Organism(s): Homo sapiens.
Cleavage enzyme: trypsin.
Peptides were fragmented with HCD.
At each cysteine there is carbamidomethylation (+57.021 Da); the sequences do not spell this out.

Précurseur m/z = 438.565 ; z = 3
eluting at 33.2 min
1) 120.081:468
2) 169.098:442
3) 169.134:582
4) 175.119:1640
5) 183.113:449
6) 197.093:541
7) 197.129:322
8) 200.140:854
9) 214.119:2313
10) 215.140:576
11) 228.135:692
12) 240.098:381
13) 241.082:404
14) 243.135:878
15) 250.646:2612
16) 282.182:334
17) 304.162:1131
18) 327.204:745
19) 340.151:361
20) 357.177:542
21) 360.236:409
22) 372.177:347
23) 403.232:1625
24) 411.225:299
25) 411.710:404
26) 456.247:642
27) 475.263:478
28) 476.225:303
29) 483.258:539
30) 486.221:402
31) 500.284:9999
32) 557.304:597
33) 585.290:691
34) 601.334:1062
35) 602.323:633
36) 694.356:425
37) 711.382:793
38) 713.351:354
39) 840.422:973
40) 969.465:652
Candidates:
* VNLEEQTPVER | 0.90
Modified residues: none
Bonds covered: 9 of 10
Protein: Cytoplasmic tyrosine-protein kinase BMX (BMX, P51813)
Residues: 66-76
Protein's organism: Homo sapiens
Neutral mass: 1312.673 Da
Stretches of unproven order: V1-N2
Matched peaks: {"175.119": "y1 +R", "304.162": "y2 +E", "403.232": "y3 +V", "500.284": "y4 +P", "250.646": "y4++", "601.334": "y5 +T", "214.119": "b2 +VN", "327.204": "b3 +L", "456.247": "b4 +E", "585.290": "b5 +E", "713.351": "b6 +Q", "483.258": "y4-NH3", "711.382": "y6-H2O", "840.422": "y7-H2O", "969.465": "y8-H2O", "197.093": "b2-NH3", "169.134": "internal-PV-CO", "197.129": "internal-PV", "200.140": "internal-NL-CO", "215.140": "internal-LE-CO", "228.135": "internal-NL", "243.135": "internal-LE", "357.177": "internal-NLE", "372.177": "internal-LEE", "486.221": "internal-NLEE"}